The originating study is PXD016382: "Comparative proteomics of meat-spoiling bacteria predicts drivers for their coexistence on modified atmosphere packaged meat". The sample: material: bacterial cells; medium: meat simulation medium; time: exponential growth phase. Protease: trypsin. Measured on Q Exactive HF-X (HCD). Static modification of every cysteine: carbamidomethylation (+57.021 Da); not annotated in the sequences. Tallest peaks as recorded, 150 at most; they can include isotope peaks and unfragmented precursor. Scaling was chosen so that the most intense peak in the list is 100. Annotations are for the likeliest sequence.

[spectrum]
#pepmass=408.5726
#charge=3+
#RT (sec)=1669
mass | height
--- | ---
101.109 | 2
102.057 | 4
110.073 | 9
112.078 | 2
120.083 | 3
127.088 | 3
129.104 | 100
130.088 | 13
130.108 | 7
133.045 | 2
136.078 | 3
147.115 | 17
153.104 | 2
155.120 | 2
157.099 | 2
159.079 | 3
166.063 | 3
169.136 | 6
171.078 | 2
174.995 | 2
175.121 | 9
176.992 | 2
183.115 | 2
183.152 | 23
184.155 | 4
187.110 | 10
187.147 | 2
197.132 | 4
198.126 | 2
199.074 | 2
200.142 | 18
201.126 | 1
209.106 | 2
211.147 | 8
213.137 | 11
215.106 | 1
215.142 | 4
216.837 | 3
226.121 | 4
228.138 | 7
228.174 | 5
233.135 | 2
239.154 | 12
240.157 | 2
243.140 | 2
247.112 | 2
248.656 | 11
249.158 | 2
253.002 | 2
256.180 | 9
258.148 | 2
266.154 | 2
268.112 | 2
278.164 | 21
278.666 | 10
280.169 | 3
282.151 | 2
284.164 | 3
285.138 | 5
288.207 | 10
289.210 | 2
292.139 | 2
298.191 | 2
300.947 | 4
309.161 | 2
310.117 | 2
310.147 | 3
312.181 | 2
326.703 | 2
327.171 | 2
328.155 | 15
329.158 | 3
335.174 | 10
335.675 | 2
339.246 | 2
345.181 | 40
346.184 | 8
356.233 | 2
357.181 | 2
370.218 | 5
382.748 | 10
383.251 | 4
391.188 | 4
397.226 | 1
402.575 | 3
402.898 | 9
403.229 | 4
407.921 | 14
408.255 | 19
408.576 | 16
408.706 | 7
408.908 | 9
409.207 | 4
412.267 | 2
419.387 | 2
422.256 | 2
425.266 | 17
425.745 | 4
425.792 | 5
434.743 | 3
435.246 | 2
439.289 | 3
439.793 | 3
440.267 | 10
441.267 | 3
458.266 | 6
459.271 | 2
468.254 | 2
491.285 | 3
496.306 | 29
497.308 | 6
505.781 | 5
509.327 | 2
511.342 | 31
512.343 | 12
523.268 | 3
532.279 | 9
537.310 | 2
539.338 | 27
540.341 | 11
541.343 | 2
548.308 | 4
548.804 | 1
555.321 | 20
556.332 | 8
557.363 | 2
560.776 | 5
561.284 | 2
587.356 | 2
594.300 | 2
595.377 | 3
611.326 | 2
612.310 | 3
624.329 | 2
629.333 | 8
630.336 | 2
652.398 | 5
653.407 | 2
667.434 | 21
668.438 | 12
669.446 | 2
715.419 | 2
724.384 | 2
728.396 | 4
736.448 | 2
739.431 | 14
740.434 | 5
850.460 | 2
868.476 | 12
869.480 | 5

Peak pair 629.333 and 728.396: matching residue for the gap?
The gap is 99.063, which matches valine (V), residue mass 99.068.

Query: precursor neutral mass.
By the relation M = (m/z − 1.00728) × 3, M is 1222.696 Da.

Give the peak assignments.
175.121	y(1)
288.207	y(2)
425.266	y(3)
213.137	y(3) 2+
496.306	y(4)
248.656	y(4) 2+
595.377	y(5)
298.191	y(5) 2+
652.398	y(6)
326.703	y(6) 2+
739.431	y(7)
370.218	y(7) 2+
868.476	y(8)
434.743	y(8) 2+
491.285	y(9) 2+
548.308	y(10) 2+
356.233	b(3)
243.140	b(4) 2+
629.333	b(6)
728.396	b(7)
850.460	y(8)-H2O
226.121	b(2)-NH3
468.254	b(4)-NH3
611.326	b(6)-H2O
612.310	b(6)-NH3
101.109	a(1)
402.898	precursor-NH3 3+
228.138	internal GVA
357.181	internal NIE
102.057	E immonium
110.073	H immonium
249.158	y(4) 2+ iso1
289.210	y(2) iso1
403.229	precursor-NH3 3+ iso1
435.246	y(8) 2+ iso1
497.308	y(4) iso1
630.336	b(6) iso1
653.407	y(6) iso1
740.434	y(7) iso1
869.480	y(8) iso1

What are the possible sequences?
KNIESGVAHIR
Confidence: high, 99%

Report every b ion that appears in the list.
b3, b4, b6 and b7.

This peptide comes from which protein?
Small ribosomal subunit protein uS11 (rpsK, A0A2R7ZU41, Carnobacterium divergens), residues 14 to 24.